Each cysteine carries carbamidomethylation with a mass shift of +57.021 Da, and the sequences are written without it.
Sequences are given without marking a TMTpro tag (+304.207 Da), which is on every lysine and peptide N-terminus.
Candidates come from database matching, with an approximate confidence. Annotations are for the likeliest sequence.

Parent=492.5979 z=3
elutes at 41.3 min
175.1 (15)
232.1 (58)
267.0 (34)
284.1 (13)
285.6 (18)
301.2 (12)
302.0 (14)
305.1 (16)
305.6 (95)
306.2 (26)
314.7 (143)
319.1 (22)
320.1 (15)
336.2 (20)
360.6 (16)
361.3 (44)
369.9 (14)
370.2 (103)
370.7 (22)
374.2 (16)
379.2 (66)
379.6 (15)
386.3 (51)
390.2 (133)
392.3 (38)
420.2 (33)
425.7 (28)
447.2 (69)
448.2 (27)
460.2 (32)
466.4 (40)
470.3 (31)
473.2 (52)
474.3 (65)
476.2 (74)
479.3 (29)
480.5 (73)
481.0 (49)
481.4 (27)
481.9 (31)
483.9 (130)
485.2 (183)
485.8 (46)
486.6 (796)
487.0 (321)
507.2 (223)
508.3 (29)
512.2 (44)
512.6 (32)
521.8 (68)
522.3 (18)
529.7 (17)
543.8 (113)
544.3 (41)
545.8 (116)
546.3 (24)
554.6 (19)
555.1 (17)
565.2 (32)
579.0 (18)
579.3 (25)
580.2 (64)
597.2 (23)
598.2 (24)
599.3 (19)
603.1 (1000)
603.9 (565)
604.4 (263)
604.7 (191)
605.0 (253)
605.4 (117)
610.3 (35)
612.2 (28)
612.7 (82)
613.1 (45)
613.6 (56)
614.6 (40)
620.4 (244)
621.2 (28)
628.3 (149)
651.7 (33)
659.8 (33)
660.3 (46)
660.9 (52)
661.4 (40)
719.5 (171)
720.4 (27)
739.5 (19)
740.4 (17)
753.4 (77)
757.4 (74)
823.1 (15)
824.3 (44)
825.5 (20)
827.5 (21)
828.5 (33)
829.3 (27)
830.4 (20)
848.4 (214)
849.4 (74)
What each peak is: y2 = 232.1, y6-H2O^2 = 305.6, y6^2 = 314.7, y3 = 319.1, y7-H2O^2 = 370.2, y4 = 390.2, b1 = 392.3, y9^2 = 485.2, parent-H2O^3 = 486.6, b2 = 507.2, b2+i = 508.3, b7^2 = 543.8, b8^2 = 579.3, b3 = 620.4, b3+i = 621.2, y6 = 628.3, b4 = 719.5, b4+i = 720.4, y7 = 757.4, b5 = 848.4, b5+i = 849.4
Likeliest peptide: SDLVEHTASGR
Certainty: confident, 99%
Other contenders: n/a
Modifications: only the fixed ones; Calculated monoisotopic mass: 1474.7701 Da; Precursor mass error: +1.2 ppm; Share of listed intensity explained: 36%; Bond coverage: 8 of 10; Protein match: Strictosidine synthase (KY5_7570c, A0A291QLZ8); Location: 118-128; Observed mass: 1474.772 Da

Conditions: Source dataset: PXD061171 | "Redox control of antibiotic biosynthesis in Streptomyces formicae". Organism(s): Streptomyces formicae. enzyme=trypsin. How were the spectra acquired? On Orbitrap Eclipse, using CID. Fragments were measured at unit resolution, so match them within 0.5 m/z.